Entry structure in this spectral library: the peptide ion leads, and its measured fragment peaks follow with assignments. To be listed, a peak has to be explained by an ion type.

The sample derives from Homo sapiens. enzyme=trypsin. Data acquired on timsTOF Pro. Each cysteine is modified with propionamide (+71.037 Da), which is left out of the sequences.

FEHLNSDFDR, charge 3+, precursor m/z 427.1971
414.177 [0.424] = b3
437.214 [1.000] = y3
499.268 [0.197] = a4
527.260 [0.145] = b4
534.233 [0.172] = y4-H2O
552.241 [0.631] = y4
553.234 [0.138] = b9^2
639.277 [0.321] = y5
641.309 [0.165] = b5
753.313 [0.333] = y6
848.388 [0.138] = y7-H2O
866.412 [0.151] = y7
Probability: 99%

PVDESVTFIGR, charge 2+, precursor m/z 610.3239
332.111 [0.118] = internal DES
413.205 [0.109] = a4
441.203 [0.139] = b4
593.343 [0.458] = y5
692.411 [0.250] = y6
779.444 [0.569] = y7
908.490 [0.289] = y8
1023.512 [1.000] = y9
1122.574 [0.378] = y10
Probability: 99%

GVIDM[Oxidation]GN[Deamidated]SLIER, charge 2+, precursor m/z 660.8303
304.163 [0.168] = y2
376.156 [0.152] = internal IDM[Oxidation]
417.250 [0.185] = y3
468.249 [0.048] = b5-CH4SO
468.729 [0.107] = y8^2
494.243 [0.135] = y9-CH4SO^2
526.242 [0.112] = y9^2
530.331 [0.181] = y4
532.247 [0.046] = b5
550.783 [0.098] = y10-CH4SO^2
573.780 [0.055] = y10-H2O^2
582.780 [0.160] = y10^2
583.285 [0.175] = y10^2+i
617.368 [0.452] = y5
628.828 [0.213] = prec-CH4SO^2
629.326 [0.268] = prec-CH4SO^2+i
732.388 [0.396] = y6
789.410 [1.000] = y7
872.445 [0.074] = y8-CH4SO
936.446 [0.407] = y8
987.476 [0.332] = y9-CH4SO
1051.475 [0.771] = y9
1164.551 [0.116] = y10
Probability: 99%